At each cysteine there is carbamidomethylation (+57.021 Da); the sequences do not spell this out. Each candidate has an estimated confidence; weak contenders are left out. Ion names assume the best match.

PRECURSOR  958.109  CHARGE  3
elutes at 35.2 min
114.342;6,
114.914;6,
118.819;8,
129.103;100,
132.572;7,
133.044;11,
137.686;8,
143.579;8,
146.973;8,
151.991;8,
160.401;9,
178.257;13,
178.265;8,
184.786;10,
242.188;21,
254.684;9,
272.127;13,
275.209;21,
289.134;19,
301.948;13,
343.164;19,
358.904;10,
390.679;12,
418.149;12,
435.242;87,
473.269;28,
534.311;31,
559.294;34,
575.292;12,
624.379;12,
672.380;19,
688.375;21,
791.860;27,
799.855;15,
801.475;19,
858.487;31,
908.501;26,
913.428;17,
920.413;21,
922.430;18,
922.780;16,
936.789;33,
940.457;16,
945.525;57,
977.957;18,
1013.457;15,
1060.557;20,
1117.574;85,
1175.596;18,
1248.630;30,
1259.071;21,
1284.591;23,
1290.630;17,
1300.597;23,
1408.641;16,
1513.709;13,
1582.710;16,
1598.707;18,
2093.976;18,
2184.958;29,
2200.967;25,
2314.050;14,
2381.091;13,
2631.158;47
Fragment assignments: 129.103 [y(1)-H2O+] | 435.242 [y(3)+] | 1117.574 [y(11)+] | 945.525 [y(9)+] | 2631.158 [y(26)+] | 559.294 [y(11)++] | 936.789 [precursor-CH4SO+++] | 858.487 [y(8)+] | 534.311 [y(4)+] | 1248.630 [y(12)+] | 2184.958 [y(22)+] | 473.269 [y(9)++] | 791.860 [y(15)++] | 275.209 [y(2)+] | 242.188 [b(2)+] | 688.375 [b(6)+] | 1060.557 [y(10)+] | 801.475 [y(7)+] | 289.134 [int CK] | 1290.630 [b(13)+] | 913.428 [y(18)++] | 1582.710 [y(15)+] | 1408.641 [y(13)+] | 2381.091 [y(24)-CH4SO+] | 575.292 [b(5)+] | 624.379 [b(6)-CH4SO+] | 133.044 [C(cam) immonium]
First choice: IKDAM[Oxidation]ICAGASGVSSCMGDSGGPLVCKK
Estimated probability: 0.99
Chemical formula: C115H198N34O41S5
Theoretical neutral mass: 2871.3057 Da
Share of listed intensity explained: 62%
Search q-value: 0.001
Observed mass: 2871.305 Da

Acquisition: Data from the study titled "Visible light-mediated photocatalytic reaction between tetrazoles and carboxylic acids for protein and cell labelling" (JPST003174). Proteins were digested with trypsin. The technique used to fragment the peptides was HCD.